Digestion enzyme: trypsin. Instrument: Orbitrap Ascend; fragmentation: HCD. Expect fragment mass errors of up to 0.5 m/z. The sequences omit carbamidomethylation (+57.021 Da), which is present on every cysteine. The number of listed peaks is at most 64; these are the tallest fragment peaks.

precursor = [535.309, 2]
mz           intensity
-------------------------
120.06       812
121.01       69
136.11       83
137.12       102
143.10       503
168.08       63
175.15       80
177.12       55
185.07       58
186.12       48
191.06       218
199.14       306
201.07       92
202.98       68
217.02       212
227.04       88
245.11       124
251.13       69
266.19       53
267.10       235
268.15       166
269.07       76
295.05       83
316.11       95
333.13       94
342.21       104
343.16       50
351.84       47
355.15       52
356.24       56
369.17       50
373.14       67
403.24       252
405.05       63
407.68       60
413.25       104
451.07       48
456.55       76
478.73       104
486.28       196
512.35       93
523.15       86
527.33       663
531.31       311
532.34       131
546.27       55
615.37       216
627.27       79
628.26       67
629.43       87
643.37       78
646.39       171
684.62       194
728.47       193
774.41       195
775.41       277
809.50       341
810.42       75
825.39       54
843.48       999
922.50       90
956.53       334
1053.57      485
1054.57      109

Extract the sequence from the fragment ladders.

The precursor ion at m/z 535.309 carries charge 2+, so its neutral mass is 1068.603 Da.

Reading from the C-terminal end, the y series starts at water plus a proton (19.018):
y? 185.07: +166.05 = an open gap
y? 373.14: +188.07 = a gap, perhaps G + M, or S + T
y? 486.28: +113.14 = L/I
y? 615.37: +129.09 = E
y? 728.47: +113.10 = L/I
y? 843.48: +115.01 = D
y? 956.53: +113.05 = L/I
From the final y ion to the full peptide (MH+): 113.08 = L/I

So far the sequence reads LLDLEL[gap 188.07][gap 166.05], with masses in place of the unread parts. Each L may be isoleucine.

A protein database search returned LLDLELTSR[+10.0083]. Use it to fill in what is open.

188.07: TS, 188.080 by calculation
166.05: R[+10.0083], 166.109 by calculation
Total: 1068.605 Da calculated, 1068.603 Da from the precursor.

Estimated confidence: 99%
Matched peaks: y1-NH3 at 168.08, y1 at 185.07, a2 at 199.14, b3 at 342.21, y3-H2O at 355.15, y3-NH3 at 356.24, y3 at 373.14, y7-H2O^2+ at 413.25, y8^2+ at 478.73, y4 at 486.28, y5 at 615.37, y6 at 728.47, y7-H2O at 825.39, y7 at 843.48, y8 at 956.53